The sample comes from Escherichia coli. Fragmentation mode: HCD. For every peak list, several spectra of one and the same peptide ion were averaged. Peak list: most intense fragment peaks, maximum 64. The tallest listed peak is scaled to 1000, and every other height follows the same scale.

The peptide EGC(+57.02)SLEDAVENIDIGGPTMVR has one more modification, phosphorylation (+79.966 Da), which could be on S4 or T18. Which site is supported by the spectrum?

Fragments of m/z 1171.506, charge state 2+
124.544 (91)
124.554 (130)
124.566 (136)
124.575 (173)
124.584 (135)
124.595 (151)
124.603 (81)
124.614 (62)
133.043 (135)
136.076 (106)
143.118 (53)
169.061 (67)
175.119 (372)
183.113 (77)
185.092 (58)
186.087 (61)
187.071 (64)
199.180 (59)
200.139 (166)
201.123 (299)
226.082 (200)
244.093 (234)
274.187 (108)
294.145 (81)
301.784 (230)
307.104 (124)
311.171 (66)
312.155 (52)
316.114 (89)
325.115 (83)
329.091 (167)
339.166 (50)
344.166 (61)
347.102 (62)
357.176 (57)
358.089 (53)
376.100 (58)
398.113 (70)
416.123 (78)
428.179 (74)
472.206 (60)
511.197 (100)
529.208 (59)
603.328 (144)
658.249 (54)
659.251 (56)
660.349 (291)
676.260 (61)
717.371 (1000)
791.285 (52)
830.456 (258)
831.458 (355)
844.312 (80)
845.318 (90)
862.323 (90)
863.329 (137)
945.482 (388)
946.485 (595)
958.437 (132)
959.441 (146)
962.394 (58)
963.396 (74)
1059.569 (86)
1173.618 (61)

Agreement with y6 at 660.349, y7 at 717.371 and y9 at 945.482 is found for S4 but not for T18. Site: S4. Peptide: EGC(+57.02)S(+79.97)LEDAVENIDIGGPTMVR.

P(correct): 99%
Fragment matches:
* 175.119 = y1
* 274.187 = y2
* 603.328 = y5
* 660.349 = y6
* 717.371 = y7
* 830.456 = y8
* 945.482 = y9
* 187.071 = b2
* 347.102 = b3
* 169.061 = b2-H2O
* 329.091 = b3-H2O
* 416.123 = b4-H3PO4
* 529.208 = b5-H3PO4
* 658.249 = b6-H3PO4
* 844.312 = b8-H3PO4
* 316.114 = internal EDA
* 339.166 = internal ENI-H2O
* 357.176 = internal ENI
* 472.206 = internal ENID
* 133.043 = immonium C(cam)